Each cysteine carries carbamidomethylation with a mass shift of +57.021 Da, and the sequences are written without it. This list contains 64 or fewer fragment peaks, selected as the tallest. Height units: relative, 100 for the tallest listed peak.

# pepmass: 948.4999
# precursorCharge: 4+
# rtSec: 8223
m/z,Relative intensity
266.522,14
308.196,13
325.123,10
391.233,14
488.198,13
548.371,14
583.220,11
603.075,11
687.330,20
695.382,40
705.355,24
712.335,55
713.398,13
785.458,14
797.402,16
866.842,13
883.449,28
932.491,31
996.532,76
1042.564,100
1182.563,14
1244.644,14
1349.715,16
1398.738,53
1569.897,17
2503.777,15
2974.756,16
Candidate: AKPSSTDPVIPPITMGDPPIGFRDVLLRDGPEGFAK (tentative, 60%)
Neutral mass: 3789.970 Da
Labelled peaks: 1042.564 y19++, 996.532 b10, 1398.738 y13-H2O, 695.382 y19+++, 932.491 y26+++, 883.449 b9, 705.355 y7, 687.330 b7, 1349.715 y25++, 1244.644 y23++, 488.198 internal-PSSTD, 308.196 internal-IPP

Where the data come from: The sample derives from Sparus aurata. Conditions of this sample: material: liver; trial: overcrowding; time: 54 days. Enzyme used for proteolysis: trypsin. Measurements were performed with Q Exactive as the instrument.